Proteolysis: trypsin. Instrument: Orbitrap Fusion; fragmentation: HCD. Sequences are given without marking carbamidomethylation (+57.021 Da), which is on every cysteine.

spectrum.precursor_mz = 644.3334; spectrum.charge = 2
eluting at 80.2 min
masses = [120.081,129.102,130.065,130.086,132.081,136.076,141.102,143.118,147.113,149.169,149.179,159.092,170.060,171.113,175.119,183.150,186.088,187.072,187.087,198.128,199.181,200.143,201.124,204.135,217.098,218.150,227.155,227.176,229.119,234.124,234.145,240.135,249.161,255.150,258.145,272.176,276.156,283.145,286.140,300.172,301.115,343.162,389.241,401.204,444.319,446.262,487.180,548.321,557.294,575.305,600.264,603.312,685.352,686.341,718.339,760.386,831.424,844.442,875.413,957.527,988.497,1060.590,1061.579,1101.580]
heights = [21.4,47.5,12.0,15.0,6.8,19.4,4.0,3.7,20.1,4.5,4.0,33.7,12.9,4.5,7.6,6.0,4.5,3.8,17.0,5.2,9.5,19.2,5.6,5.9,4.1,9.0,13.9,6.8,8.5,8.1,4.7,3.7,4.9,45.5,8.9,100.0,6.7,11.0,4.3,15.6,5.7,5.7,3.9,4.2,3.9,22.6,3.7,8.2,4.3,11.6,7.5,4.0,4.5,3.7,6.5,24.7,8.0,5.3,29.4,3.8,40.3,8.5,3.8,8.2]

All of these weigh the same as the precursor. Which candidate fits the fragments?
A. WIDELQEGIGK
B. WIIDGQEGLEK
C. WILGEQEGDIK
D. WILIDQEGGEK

B

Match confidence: 99%
Peaks accounted for:
129.10 y1-H2O
130.09 y1-NH3
143.12 int(GL-CO)
147.11 y1
159.09 W immonium
171.11 int(GL)
186.09 int(GQ)
187.07 int(EG)
199.18 int(II-CO)
201.12 int(ID-CO)
227.18 int(II)
229.12 int(ID)
258.15 y2-H2O
272.18 a2
276.16 y2
286.14 int(IDG)
300.17 b2
301.12 int(DGQ)
389.24 y3
446.26 y4
557.29 y5-H2O
575.31 y5
685.35 y6-H2O
686.34 y6-NH3
760.39 y7
875.41 y8
988.50 y9
1101.58 y10